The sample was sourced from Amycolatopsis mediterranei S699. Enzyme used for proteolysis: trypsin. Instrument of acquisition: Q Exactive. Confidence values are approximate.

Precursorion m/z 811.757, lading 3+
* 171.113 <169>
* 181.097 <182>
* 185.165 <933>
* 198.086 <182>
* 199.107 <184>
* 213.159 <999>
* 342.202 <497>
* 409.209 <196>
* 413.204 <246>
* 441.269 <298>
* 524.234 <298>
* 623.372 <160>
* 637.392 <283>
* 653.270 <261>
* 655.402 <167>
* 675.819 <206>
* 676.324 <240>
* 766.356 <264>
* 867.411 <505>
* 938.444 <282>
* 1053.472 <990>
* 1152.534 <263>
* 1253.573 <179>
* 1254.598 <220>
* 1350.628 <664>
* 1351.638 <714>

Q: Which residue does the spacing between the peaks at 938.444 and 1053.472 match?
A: The peaks are 115.028 apart, matching aspartate (D) with residue mass 115.027.

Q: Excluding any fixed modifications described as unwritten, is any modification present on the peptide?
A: Nope.

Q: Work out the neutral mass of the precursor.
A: 2432.249 Da = 3 × (m/z − 1.00728).

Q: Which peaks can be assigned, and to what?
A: 409.209 (y3), 524.234 (y4), 653.270 (y5), 766.356 (y6), 867.411 (y7), 938.444 (y8), 1053.472 (y9), 1152.534 (y10), 1253.573 (y11), 1350.628 (y12), 675.819 (y12++), 213.159 (b2), 441.269 (b4), 655.402 (b6), 637.392 (b6-H2O), 185.165 (a2), 171.113 (internal PT-CO), 181.097 (internal PT-H2O), 199.107 (internal PT), 342.202 (internal LLD), 413.204 (internal PTVD), 676.324 (y12++ isotope), 1351.638 (y12 isotope)

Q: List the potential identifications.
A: VLLDLTVGGSQPTVDATLEDFDK 0.90